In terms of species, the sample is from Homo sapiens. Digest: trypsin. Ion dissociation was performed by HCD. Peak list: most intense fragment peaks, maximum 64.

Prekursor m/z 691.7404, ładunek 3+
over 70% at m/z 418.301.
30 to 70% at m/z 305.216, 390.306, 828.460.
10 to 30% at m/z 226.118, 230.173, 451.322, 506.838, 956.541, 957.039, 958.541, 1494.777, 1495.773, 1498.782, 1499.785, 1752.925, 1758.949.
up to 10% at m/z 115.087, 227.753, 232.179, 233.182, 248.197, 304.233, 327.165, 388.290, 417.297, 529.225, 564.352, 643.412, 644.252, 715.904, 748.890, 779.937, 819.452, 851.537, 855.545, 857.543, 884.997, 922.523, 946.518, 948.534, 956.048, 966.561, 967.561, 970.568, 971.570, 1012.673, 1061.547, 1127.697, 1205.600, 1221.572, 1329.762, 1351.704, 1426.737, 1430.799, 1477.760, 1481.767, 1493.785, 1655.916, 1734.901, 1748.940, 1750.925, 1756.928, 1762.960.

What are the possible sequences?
{"[TMTpro]-LPQTSDDEK[TMTpro]K[TMTpro]": "99%"}

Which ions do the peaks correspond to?
226.118 PQ internal, 305.216 tag ion, 327.165 PQT internal, 390.306 a1, 418.301 b1, 451.322 y1, 506.838 y3++, 529.225 PQTSD internal, 564.352 y4++, 643.412 b3, 644.252 PQTSDD internal, 715.904 y7++, 779.937 y8++, 819.452 y9-H2O++, 828.460 y9++, 946.518 b6, 1012.673 y3, 1061.547 b7, 1127.697 y4, 1329.762 y6, 1430.799 y7, 1655.916 y9

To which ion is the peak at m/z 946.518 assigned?
Peak at m/z 946.518, assigned b6: the first 6 residues (LPQTSD), charge 1+.

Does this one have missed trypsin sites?
Yes; the enzyme missed 1, after K9.